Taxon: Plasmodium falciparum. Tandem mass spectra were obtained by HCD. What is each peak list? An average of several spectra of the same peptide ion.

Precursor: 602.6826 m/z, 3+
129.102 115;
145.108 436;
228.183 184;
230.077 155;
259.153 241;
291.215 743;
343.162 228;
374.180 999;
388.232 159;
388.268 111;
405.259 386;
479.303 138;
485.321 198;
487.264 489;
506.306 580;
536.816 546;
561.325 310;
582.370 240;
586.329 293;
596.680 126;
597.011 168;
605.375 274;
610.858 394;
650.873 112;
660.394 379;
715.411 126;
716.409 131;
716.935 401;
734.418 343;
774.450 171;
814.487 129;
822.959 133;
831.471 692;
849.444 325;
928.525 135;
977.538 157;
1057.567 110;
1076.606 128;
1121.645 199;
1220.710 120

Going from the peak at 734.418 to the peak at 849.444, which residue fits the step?
The difference is 115.026, which corresponds to aspartate (D), residue mass 115.027.

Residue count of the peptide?
Residues: 12.

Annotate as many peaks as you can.
291.215: y1
405.259: y2
506.306: y3
605.375: y4
734.418: y5
849.444: y6
1121.645: y7
561.325: y7^2+
1220.710: y8
610.858: y8^2+
660.394: y9^2+
716.935: y10^2+
774.450: y11^2+
259.153: b1
374.180: b2
487.264: b3
586.329: b4
479.303: b6^2+
536.816: b7^2+
650.873: b9^2+
388.232: y2-17
716.409: y5-18
596.680: p-18^3+
597.011: p-17^3+
145.108: intact tag

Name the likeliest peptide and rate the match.
(itraq4)-NDIVVK(itraq4)DEVTNK(itraq4) (confidence 0.99)

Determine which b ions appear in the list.
b1, b2, b3, b4, b6, b7 and b9.